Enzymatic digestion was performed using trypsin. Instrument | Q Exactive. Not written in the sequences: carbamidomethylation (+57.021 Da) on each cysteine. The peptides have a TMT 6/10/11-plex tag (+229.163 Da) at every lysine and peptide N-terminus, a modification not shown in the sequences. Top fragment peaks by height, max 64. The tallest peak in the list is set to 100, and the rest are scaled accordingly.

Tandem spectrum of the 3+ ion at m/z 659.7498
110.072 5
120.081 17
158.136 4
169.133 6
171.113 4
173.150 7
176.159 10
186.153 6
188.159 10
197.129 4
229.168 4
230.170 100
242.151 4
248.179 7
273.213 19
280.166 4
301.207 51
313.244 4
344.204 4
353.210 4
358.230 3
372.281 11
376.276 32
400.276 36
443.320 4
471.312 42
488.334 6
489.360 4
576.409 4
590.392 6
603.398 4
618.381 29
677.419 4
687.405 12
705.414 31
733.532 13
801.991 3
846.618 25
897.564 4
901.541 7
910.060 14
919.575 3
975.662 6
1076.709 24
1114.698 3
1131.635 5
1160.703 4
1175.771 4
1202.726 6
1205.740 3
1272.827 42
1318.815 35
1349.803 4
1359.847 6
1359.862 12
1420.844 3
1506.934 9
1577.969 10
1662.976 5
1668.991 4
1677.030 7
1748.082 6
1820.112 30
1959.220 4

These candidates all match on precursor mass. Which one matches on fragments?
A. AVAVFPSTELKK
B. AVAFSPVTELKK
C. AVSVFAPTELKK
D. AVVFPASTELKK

AVAFSPVTELKK, labeled B. b and y ions matched to peaks: 14 for A, 19 for B, 12 for C and 12 for D.

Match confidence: 0.99
Marked peaks: 120.081 is immonium F | 169.133 is internal-PV-CO | 171.113 is internal-VA | 197.129 is internal-PV | 230.170 is whole tag | 273.213 is a1 | 301.207 is b1 | 372.281 is a2 | 376.276 is y1 | 400.276 is b2 | 443.320 is a3 | 471.312 is b3 | 488.334 is y4++ | 618.381 is b4 | 677.419 is a5 | 687.405 is b5-H2O | 705.414 is b5 | 733.532 is y2 | 846.618 is y3 | 897.564 is internal-PVTELK | 901.541 is b7 | 975.662 is y4 | 1076.709 is y5 | 1131.635 is b9 | 1175.771 is y6 | 1272.827 is y7 | 1359.862 is y8 | 1506.934 is y9 | 1577.969 is y10 | 1677.030 is y11